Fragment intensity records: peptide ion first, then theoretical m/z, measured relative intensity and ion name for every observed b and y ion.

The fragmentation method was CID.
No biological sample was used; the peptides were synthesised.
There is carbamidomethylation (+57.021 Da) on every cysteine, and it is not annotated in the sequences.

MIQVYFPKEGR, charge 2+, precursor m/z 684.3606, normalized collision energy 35
[232.140,10][y2] [245.132,6][b2] [361.183,3][y3] [373.190,37][b3] [448.735,2][y7^2] [472.259,17][b4] [489.278,2][y4] [498.269,5][y8^2]
[504.273,3][b8^2] [562.298,59][y9^2] [586.331,63][y5] [618.840,11][y10^2] [635.322,13][b5] [733.399,69][y6] [782.391,10][b6] [879.443,2][b7]
[896.462,100][y7] [995.531,46][y8] [1123.589,16][y9] [1136.581,18][b9] [1193.602,1][b10]

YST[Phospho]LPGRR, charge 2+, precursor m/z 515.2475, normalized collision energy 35
[175.119,8][y1] [243.151,10][y4^2] [251.103,6][b2] [299.693,38][y5^2] [331.220,1][y2] [388.242,2][y3] [390.200,12][y6^2] [432.117,20][b3]
[433.716,6][y7^2] [485.294,100][y4] [545.201,4][b4] [598.378,30][y5] [779.392,3][y6] [855.376,3][b7]

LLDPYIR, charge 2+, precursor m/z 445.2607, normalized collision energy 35
[227.175,34][b2] [332.177,4][y5^2] [342.202,26][b3] [388.719,1][y6^2] [548.319,35][y4] [663.346,100][y5] [715.403,1][b6] [776.430,3][y6]

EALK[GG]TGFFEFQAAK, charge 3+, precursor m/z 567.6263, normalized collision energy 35
[201.087,3][b2] [218.150,15][y2] [282.661,10][y5^2] [289.187,27][y3] [314.171,3][b3] [329.182,27][b5^2] [347.182,19][y6^2] [357.693,2][b6^2]
[417.246,23][y4] [420.716,68][y7^2] [431.227,4][b7^2] [494.250,30][y8^2] [504.761,9][b8^2] [522.761,27][y9^2] [556.309,100][b4] [573.285,10][y10^2]
[642.817,8][b10^2] [657.357,7][b5] [693.357,86][y6] [694.354,65][y11^2] [706.846,4][b11^2] [714.378,4][b6] [742.364,10][b12^2] [750.896,15][y12^2]
[777.883,5][b13^2] [786.414,6][y13^2] [840.425,54][y7] [861.446,3][b7] [987.493,6][y8] [1044.515,2][y9]

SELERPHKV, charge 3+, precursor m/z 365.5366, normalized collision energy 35
[217.082,15][b2] [318.701,3][y5^2] [330.166,2][b3] [383.240,9][y3] [439.764,100][y7^2] [480.293,1][y4] [489.262,2][b8^2] [504.285,4][y8^2]

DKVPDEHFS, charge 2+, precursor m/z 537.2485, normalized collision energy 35
[244.129,13][b2] [253.118,3][y2] [343.198,32][b3] [390.177,3][y3] [411.193,6][b7^2] [415.688,1][y7^2] [440.250,2][b4] [479.735,16][y8^2]
[484.727,19][b8^2] [519.220,18][y4] [555.277,8][b5] [634.247,2][y5] [684.320,1][b6] [731.299,100][y6] [821.379,8][b7] [830.368,26][y7]

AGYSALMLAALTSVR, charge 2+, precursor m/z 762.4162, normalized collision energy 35
[274.187,2][y2] [359.216,1][y7^2] [361.219,17][y3] [379.161,3][b4] [450.198,7][b5] [462.267,35][y4] [481.279,1][y9^2] [563.282,16][b6]
[573.339,1][y11^2] [575.351,26][y5] [616.855,3][y12^2] [646.388,51][y6] [694.323,100][b7] [698.387,11][y13^2] [717.425,72][y7] [726.898,10][y14^2]
[807.407,32][b8] [830.509,78][y8] [878.444,24][b9] [949.481,15][b10] [961.550,58][y9] [1062.565,24][b11] [1074.634,40][y10] [1145.671,17][y11]
[1163.613,14][b12] [1232.703,7][y12] [1250.645,2][b13] [1349.713,1][b14]

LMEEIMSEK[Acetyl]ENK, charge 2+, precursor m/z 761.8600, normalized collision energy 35
[245.132,7][b2] [261.156,11][y2] [374.174,10][b3] [388.693,2][y6^2] [390.198,19][y3] [454.213,1][y7^2] [503.217,26][b4] [510.755,5][y8^2]
[560.304,37][y4] [567.264,2][b9^2] [575.276,3][y9^2] [616.301,57][b5] [631.786,25][b10^2] [639.798,20][y10^2] [688.807,4][b11^2] [689.346,31][y5]
[705.318,18][y11^2] [747.342,70][b6] [776.378,98][y6] [834.374,16][b7] [907.419,100][y7] [963.416,18][b8] [1020.503,27][y8] [1133.522,23][b9]
[1149.546,17][y9] [1262.564,18][b10] [1278.588,63][y10] [1376.607,11][b11] [1409.629,1][y11]